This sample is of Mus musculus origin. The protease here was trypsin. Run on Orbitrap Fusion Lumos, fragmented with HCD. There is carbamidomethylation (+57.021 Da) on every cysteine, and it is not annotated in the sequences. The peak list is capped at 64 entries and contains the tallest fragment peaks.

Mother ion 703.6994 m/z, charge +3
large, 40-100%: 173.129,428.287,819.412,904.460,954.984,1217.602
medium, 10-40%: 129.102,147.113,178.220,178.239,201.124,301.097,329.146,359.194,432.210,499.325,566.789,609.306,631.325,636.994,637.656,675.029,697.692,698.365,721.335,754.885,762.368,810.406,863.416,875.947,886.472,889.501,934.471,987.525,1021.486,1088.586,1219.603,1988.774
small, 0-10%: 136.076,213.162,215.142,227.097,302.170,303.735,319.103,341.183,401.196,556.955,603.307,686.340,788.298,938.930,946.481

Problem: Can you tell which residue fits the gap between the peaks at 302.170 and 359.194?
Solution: A gap of 57.024 fits glycine (G), residue mass 57.021.

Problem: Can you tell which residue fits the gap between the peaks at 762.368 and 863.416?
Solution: The residue mass of threonine (T) is 101.048, which matches the gap of 101.048.

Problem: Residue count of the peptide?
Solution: Residue count: 20.

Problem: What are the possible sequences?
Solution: SLTGIEYKPVSATGAEDKDK
Confidence: secure

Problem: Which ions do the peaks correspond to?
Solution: 129.102 y1-H2O+; 136.076 imm. Y; 147.113 y1+; 173.129 a2+; 201.124 b2+; 215.142 internal-LT; 302.170 b3+; 341.183 b4-H2O+; 359.194 b4+; 432.210 y8++; 603.307 y17+++; 609.306 y12++; 636.994 y18+++; 697.692 precursor-H2O+++; 754.885 y14++; 762.368 y7+; 810.406 y15-H2O++; 819.412 y15++; 863.416 y8+; 875.947 y16++; 904.460 y17++; 946.481 y18-NH3++; 954.984 y18++; 1021.486 y10+; 1217.602 y12+